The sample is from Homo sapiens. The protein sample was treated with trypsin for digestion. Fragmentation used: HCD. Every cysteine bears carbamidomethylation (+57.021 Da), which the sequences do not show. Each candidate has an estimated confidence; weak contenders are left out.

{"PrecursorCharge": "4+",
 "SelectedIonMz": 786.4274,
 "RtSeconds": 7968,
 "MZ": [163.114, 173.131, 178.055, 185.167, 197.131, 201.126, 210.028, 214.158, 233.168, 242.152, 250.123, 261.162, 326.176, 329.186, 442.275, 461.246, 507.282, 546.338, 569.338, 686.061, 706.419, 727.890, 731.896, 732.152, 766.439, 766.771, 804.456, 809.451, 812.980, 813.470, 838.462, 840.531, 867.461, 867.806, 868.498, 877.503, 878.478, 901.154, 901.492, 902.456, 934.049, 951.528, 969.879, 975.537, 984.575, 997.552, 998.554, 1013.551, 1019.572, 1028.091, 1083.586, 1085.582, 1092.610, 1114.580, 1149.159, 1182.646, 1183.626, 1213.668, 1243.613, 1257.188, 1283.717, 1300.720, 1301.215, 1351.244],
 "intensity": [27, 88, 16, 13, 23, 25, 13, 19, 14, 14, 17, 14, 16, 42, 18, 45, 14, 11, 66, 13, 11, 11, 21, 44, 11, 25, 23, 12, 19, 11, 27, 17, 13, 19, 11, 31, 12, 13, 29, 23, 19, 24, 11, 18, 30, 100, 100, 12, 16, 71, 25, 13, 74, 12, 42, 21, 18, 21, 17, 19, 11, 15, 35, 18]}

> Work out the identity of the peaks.
840.53 (y7), 812.98 (y14^2), 877.50 (y15^2 +E), 934.05 (y16^2 +L), 984.58 (y17^2 +T), 1028.09 (y18^2 +S), 1092.61 (y19^2 +E), 1149.16 (y20^2 +L), 766.44 (y20^3), 1213.67 (y21^2 +E), 809.45 (y21^3), 1257.19 (y22^2 +S), 838.46 (y22^3), 1300.72 (y23^2 +S), 867.46 (y23^3), 1351.24 (y24^2 +T), 901.15 (y24^3), 201.13 (b2 +TV), 329.19 (b3 +Q), 442.28 (b4 +L), 804.46 (y14-NH3^2), 868.50 (y15-H2O^2), 1019.57 (y18-NH3^2), 1083.59 (y19-H2O^2), 173.13 (a2), 214.16 (internal QL-CO), 242.15 (internal QL), 766.77 (y20^3+i), 901.49 (y24^3+i), 1301.22 (y23^2+i)

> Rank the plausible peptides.
TVQLTSSELESTLETLKAENQPIRDVLK (99%)

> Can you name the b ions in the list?
b2, b3 and b4.